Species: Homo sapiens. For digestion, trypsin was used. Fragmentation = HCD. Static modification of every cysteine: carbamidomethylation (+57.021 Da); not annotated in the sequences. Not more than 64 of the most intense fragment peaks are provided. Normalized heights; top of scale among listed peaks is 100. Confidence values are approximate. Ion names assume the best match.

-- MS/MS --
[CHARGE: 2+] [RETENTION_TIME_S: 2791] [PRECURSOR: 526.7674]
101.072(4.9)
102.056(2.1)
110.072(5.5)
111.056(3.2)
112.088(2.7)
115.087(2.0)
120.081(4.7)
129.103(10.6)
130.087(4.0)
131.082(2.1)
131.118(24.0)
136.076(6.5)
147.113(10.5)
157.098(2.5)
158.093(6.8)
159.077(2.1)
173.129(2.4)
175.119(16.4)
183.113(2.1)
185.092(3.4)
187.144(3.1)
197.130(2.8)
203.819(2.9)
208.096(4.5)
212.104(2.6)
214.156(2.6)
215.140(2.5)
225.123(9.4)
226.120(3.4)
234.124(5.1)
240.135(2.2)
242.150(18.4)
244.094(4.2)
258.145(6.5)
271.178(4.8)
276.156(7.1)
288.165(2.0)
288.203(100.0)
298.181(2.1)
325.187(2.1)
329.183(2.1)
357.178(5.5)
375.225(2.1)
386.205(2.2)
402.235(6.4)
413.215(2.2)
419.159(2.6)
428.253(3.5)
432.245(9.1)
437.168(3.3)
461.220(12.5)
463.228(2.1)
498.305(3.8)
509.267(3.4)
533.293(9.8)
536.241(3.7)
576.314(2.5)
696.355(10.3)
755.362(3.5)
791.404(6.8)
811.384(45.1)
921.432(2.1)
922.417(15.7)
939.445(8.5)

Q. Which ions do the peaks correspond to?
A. 101.072 [imm. Q], 102.056 [imm. E], 129.103 [y1-H2O], 130.087 [y1-NH3], 136.076 [imm. Y], 147.113 [y1], 214.156 [a2], 225.123 [b2-NH3], 242.150 [b2], 258.145 [y2-H2O], 276.156 [y2], 329.183 [a3], 357.178 [b3], 375.225 [y3], 432.245 [y4], 437.168 [DYTG internal], 461.220 [y8-H2O++], 533.293 [y5], 696.355 [y6], 811.384 [y7], 921.432 [y8-H2O], 922.417 [y8-NH3], 939.445 [y8]

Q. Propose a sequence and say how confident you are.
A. LQDYTGVEK
Confidence in the match: 0.99

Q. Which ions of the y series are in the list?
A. y1, y2, y3, y4, y5, y6, y7 and y8.

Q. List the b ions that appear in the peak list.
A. b2 and b3.

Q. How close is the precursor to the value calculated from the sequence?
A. The calculated m/z equals 526.7666; accordingly, the error equals +1.6 ppm.

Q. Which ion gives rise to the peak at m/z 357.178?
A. The peak at m/z 357.178 is assigned to b3, which represents the first 3 residues (LQD), charge 1+.